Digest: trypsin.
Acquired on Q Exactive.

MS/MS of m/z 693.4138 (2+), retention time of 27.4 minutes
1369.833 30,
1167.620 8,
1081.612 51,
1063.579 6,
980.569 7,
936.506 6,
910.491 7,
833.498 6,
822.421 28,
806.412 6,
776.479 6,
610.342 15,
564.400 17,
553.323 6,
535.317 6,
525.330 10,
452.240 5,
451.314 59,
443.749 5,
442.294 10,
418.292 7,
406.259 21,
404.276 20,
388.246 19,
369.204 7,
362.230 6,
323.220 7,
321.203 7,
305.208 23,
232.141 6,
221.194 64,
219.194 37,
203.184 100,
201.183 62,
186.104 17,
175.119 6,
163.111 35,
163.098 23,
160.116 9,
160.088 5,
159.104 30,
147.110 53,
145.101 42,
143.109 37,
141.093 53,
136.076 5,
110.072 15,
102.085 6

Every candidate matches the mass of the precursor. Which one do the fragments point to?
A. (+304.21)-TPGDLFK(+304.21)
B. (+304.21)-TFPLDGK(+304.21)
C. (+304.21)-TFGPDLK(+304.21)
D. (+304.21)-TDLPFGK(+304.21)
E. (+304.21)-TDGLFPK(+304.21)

Option C.

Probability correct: 0.98
Peak assignments: {"451.314": "y1", "822.421": "b5", "305.208": "intact tag", "406.259": "b1", "564.400": "y2", "610.342": "b3", "525.330": "a2", "980.569": "y6", "833.498": "y5", "535.317": "b2-H2O", "553.323": "b2", "776.479": "y4"}